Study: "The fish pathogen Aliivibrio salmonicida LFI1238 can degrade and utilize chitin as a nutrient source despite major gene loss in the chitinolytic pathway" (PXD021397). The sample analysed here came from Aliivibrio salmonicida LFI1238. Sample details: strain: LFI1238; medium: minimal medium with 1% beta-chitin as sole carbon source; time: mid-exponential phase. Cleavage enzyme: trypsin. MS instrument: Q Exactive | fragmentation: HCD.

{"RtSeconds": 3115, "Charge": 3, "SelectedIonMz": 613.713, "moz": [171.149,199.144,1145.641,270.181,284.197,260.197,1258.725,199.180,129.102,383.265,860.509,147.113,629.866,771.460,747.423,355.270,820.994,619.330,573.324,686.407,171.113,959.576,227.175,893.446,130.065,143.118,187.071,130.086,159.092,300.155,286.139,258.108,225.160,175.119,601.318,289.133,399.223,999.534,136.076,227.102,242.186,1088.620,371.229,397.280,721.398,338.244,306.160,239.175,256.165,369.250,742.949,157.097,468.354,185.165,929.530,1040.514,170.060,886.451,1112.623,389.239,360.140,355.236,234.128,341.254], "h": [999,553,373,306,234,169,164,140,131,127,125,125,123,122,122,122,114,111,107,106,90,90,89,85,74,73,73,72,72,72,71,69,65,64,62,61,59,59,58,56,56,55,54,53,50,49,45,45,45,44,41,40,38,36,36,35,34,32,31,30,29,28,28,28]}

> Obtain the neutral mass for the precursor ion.
From (m/z − 1.00728) × 3 we get 1838.117 Da.

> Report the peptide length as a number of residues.
17 residues long.

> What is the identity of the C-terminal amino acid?
Residue: lysine (K).

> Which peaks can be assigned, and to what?
147.113 y1 | 260.197 y2 | 389.239 y3 | 619.330 y5 | 747.423 y6 | 860.509 y7 | 959.576 y8 | 1088.620 y9 | 1145.641 y10 | 573.324 y10(2+) | 1258.725 y11 | 629.866 y11(2+) | 686.407 y12(2+) | 742.949 y13(2+) | 771.460 y14(2+) | 820.994 y15(2+) | 199.144 b2 | 355.236 b4 | 129.102 y1-H2O | 130.086 y1-NH3 | 242.186 y2-H2O | 371.229 y3-H2O | 601.318 y5-H2O | 171.149 a2 | 143.118 internal-GL-CO | 157.097 internal-VG | 171.113 internal-GL | 187.071 internal-GE | 199.180 internal-LL-CO | 227.175 internal-LL | 256.165 internal-VVG | 270.181 internal-VGL | 284.197 internal-GLL | 286.139 internal-GEV | 300.155 internal-LGE | 341.254 internal-VIK | 360.140 internal-TEE | 369.250 internal-VVGL | 383.265 internal-VGLL | 397.280 internal-GLLL | 399.223 internal-LGEV

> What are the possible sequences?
{"VVVGLLLGEVIKTEELK": "99%"}

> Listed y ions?
y1, y2, y3, y5, y6, y7, y8, y9, y10, y11, y12, y13, y14 and y15.

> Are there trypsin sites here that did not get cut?
Uncut after K12; total 1.

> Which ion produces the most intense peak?
The ion at m/z 171.149 is a2, corresponding to the first 2 residues (VV), charge 1+, minus CO.

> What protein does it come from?
Trigger factor (tig, B6EHK2), residues 344 to 360.